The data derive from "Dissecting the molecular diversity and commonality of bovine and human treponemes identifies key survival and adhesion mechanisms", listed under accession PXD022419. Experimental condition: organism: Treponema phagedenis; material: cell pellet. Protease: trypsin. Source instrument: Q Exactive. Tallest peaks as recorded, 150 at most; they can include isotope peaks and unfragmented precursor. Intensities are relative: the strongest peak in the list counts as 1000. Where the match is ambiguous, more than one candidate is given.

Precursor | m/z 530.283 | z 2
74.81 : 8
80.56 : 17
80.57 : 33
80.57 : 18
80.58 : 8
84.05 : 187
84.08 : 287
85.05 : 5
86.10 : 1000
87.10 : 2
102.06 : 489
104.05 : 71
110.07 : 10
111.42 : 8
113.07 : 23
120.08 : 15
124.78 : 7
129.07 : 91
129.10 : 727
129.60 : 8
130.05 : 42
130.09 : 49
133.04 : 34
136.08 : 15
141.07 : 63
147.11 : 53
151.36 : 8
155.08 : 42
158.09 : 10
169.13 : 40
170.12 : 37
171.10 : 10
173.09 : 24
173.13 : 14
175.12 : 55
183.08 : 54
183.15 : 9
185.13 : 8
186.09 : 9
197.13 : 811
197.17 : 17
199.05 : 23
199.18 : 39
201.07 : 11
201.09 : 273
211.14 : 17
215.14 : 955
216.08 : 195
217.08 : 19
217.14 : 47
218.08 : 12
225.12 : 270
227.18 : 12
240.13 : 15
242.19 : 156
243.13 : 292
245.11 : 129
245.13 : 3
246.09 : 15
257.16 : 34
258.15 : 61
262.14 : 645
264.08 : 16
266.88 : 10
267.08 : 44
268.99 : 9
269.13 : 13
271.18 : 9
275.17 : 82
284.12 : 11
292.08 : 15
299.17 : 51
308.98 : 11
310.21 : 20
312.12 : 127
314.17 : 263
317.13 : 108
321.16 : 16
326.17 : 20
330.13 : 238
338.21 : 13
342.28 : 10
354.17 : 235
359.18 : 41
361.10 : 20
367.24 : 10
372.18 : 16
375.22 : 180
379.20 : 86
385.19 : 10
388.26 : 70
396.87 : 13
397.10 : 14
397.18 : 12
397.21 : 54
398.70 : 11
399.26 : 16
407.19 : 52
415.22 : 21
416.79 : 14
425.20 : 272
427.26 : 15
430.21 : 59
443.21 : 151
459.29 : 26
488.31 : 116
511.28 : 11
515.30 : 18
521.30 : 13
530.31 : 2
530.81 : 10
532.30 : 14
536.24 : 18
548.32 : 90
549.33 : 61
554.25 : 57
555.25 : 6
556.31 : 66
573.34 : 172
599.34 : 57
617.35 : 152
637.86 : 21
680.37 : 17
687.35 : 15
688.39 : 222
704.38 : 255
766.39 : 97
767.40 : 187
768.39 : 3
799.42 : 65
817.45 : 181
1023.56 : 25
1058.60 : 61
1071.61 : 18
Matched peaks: 86.10 -> immonium L/I; 215.14 -> a2; 262.14 -> y2; 102.06 -> a1; 243.13 -> b2; 84.08 -> immonium K-NH3; 201.09 -> int. EA; 425.20 -> b4-H2O; 225.12 -> b2-H2O; 314.17 -> int. LEA; 330.13 -> int. EAE; 354.17 -> b3-H2O; 688.39 -> y6; 84.05 -> immonium E-H2O; 375.22 -> y3; 242.19 -> int. IK; 617.35 -> y5; 443.21 -> b4; 245.11 -> y2-NH3; 312.12 -> int. EAE-H2O; 488.31 -> y4; 799.42 -> y7-H2O; 554.25 -> b5-H2O; 599.34 -> y5-H2O; 183.08 -> int. EA-H2O; 199.18 -> int. LI-CO; 173.09 -> int. EA-CO; 415.22 -> a4; 372.18 -> b3; 427.26 -> int. AELI; 227.18 -> int. LI; 555.25 -> b5-H2O isotope; 85.05 -> immonium E-H2O isotope; 87.10 -> immonium L/I isotope
Proposed peptide: ELEAELIKD (prob. 0.99)
Mods: none; Molecular formula: C46H78N10O18; Calculated monoisotopic mass: 1058.5496 Da; Backbone bonds with an ion: 6 of 8; Neutral mass: 1058.551 Da; Residues the ladder does not order: E1-L2, K8-D9